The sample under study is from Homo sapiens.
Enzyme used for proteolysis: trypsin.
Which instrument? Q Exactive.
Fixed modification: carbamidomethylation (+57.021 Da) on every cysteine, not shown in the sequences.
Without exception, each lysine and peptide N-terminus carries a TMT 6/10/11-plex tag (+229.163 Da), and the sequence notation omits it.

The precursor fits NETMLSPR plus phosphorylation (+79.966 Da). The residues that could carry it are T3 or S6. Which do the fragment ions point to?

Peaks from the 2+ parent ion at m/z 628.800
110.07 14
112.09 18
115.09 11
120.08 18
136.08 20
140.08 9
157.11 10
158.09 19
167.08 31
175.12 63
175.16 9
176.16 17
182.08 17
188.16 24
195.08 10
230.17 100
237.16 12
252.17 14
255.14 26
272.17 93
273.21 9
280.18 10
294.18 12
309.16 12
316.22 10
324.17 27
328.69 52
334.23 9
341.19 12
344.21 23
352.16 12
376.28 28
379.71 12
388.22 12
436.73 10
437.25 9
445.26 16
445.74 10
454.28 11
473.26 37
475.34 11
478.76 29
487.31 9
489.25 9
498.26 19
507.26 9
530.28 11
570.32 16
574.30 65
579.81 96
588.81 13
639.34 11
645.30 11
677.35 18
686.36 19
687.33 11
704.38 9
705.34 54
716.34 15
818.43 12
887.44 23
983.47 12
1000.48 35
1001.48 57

Site assignment: S6 (NETMLS(ph)PR). Ion evidence (b3 at 574.30, b4 at 705.34 and b5 at 818.43) fits S6, not T3.

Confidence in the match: near certain
Peak annotations: 112.09 [immonium R-NH3]; 157.11 [y1-H2O]; 158.09 [y1-NH3]; 175.12 [y1]; 230.17 [cleaved tag]; 255.14 [y2-NH3]; 272.17 [y2]; 316.22 [a1]; 341.19 [y3-H3PO4]; 344.21 [b1]; 445.26 [a2]; 454.28 [y4-H3PO4]; 473.26 [b2]; 574.30 [b3]; 579.81 [prec-H3PO4(2+)]; 677.35 [a4]; 686.36 [y6-H3PO4]; 687.33 [b4-H2O]; 705.34 [b4]; 818.43 [b5]; 887.44 [b6-H3PO4]